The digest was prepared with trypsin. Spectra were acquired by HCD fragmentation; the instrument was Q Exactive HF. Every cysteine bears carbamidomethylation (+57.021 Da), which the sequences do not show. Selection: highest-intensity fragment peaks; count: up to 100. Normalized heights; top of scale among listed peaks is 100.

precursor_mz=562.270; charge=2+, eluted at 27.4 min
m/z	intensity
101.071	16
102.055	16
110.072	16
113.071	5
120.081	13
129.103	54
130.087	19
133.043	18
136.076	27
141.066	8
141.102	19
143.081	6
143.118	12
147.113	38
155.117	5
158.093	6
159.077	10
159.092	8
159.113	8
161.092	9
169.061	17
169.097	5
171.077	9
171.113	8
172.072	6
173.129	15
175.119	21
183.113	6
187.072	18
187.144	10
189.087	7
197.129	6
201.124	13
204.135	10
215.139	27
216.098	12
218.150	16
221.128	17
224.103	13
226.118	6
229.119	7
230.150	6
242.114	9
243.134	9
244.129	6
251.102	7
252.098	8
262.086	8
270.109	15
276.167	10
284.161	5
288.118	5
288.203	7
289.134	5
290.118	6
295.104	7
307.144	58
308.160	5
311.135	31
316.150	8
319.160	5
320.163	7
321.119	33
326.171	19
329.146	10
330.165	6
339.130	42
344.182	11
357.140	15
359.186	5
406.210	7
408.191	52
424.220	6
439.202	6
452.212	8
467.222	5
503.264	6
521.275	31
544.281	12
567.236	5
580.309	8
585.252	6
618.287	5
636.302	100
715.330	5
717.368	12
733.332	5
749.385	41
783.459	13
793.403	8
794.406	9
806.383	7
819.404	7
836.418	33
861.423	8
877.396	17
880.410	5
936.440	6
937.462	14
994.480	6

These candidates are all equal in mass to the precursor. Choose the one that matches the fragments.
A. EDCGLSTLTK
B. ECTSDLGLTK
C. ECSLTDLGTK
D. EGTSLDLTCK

The answer is D.

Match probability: 99%
Peak assignments:
y5: 636.302
y2: 307.144
y1-H2O: 129.103
y3: 408.191
y6: 749.385
y1: 147.113
y7: 836.418
y4: 521.275
y1-NH3: 130.087
b2: 187.072
imm(C(cam)): 133.043
b2-H2O: 169.061
a1: 102.055
b3-H2O: 270.109
b4-H2O: 357.140
y8: 937.462
a2: 159.077
internal-SLD: 316.150
y9: 994.480
b6-H2O: 585.252
internal-DLT: 330.165
y2-NH3: 290.118
y4-H2O: 503.264
y2-H2O: 289.134
y5-H2O: 618.287
b3: 288.118